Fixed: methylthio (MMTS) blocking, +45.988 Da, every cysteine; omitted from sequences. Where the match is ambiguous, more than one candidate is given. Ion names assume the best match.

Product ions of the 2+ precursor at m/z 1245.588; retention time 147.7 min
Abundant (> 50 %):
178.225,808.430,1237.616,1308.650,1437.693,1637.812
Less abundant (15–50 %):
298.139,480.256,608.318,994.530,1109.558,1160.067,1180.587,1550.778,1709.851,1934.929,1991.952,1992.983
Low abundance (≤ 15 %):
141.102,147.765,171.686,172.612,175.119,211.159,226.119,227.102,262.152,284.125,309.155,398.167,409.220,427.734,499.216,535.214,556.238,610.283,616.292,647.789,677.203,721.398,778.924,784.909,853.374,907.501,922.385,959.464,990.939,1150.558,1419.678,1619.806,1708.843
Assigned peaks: 1308.65 = y13 | 1437.69 = y14 | 1237.62 = y12 | 1637.81 = y16 | 808.43 = y7 | 994.53 = y9 | 1550.78 = y15 | 1991.95 = y20 | 480.26 = y4 | 1109.56 = y10 | 608.32 = y5 | 298.14 = int. PEA | 1180.59 = y11 | 1934.93 = y19 | 1708.84 = y17 | 721.40 = y6 | 499.22 = b6 | 853.37 = b10 | 556.24 = b7 | 409.22 = y3 | 284.13 = int. DPA | 907.50 = y8 | 1150.56 = y24-H2O^2+ | 262.15 = y2 | 1419.68 = y14-H2O | 398.17 = b5 | 959.46 = y19-NH3^2+ | 1619.81 = y16-H2O | 922.39 = b11-H2O | 175.12 = y1 | 227.10 = int. PE | 226.12 = int. PAG
Best candidate: GDPAGTGPEASLEAGADSVSLQAFSR, 0.99
PTMs: none
Intensity explained: 74%
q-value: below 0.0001
From protein: RNA-binding protein 10 (Rbm10, Q99KG3)
Taxon: Mus musculus
Precursor neutral mass: 2489.161 Da

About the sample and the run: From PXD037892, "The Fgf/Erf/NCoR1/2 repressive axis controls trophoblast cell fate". This sample is of Mus musculus origin. Recorded for this sample: strain: TSGFP trophoblast stem cell line; material: trophoblast stem cells; genotype: Tbl1x-3xFlag overexpression; treatment: PD0325901; dose: 3 µM; extract: anti-FLAG co-immunoprecipitation of nuclear extract, on-bead digest; method: Orbitrap Fusion Lumos. Digestion: trypsin. The fragments were produced by HCD.